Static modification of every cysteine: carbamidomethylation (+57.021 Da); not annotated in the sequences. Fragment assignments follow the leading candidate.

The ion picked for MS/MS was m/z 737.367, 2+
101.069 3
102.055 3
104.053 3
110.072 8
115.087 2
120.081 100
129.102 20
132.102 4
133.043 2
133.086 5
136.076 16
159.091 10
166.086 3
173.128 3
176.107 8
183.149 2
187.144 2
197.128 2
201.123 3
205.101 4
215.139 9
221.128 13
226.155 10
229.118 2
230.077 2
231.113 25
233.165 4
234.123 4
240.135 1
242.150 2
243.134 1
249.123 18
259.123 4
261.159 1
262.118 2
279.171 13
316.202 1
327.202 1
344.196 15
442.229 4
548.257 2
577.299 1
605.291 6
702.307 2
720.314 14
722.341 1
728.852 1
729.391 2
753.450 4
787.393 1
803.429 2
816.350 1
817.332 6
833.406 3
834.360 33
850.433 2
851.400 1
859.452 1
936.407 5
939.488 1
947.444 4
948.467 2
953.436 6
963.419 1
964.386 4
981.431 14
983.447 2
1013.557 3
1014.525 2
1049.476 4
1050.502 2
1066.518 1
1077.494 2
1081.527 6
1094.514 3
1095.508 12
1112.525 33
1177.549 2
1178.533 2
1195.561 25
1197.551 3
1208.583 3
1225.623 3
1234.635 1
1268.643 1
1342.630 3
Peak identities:
ion	m/z
y1 +L	132.102
y2 +F	279.171
y9	1112.525
b2 +FT	249.123
b7	803.429
b9 +YD	1081.527
b10 +N	1195.561
b11 +F	1342.630
y2-H2O	261.159
y9-H2O	1094.514
y9-NH3	1095.508
y9-NH3^2	548.257
y10-NH3	1208.583
b2-H2O	231.113
b3-H2O	344.196
b10-H2O	1177.549
b10-NH3	1178.533
a2	221.128
precursor-NH3^2	728.852
internal TI-CO	187.144
internal TI-H2O	197.128
internal TI	215.139
internal PK	226.155
internal DN	230.077
internal NF-CO	234.123
internal NF	262.118
internal PKT	327.202
internal PKTD	442.229
internal PKTDY	605.291
internal PKTDYD	720.314
imm. F	120.081
imm. Y	136.076
Assignment: FTIPKTDYDNFL (very high)
Theoretical neutral mass: 1472.7187 Da | Cleavages seen: 6 of 11 | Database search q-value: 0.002 | Observed mass: 1472.719 Da | Order taken from the database: F1-T2, P4-D7, Y8-D9

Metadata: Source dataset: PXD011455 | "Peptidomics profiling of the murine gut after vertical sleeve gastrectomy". The biological material was derived from Mus musculus. Sample conditions: extract: 80% acetonitrile supernatant, HLB solid phase extraction, reduced and alkylated peptides. Peptides analyzed as is, no protease digest. What were the spectra measured on? Q Exactive.